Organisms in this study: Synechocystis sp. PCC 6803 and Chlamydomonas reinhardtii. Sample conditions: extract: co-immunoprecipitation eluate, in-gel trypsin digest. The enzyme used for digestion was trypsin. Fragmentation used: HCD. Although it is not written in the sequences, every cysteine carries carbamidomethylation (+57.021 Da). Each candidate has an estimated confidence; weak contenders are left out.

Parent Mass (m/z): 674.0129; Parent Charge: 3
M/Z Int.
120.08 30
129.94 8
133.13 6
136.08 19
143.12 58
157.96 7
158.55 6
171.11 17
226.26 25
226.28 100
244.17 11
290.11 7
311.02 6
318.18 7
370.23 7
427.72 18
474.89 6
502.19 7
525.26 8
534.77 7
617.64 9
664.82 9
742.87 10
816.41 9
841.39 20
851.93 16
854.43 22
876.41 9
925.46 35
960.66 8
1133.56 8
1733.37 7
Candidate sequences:
1. AVFAFLTHGTVPGQEQAPK plus a sodium ion in place of a proton (+21.982 Da), site not determined: 40%
2. something else: 60%
Observed mass: 2019.017 Da
Peak identities:
imm F 120.08
a2 143.12
b2 171.11
y2 244.17
b3 318.18
y14(2+) 742.87
y15(2+) 816.41
y16(2+) 851.93
y8 876.41
y17(2+) 925.46
y11 1133.56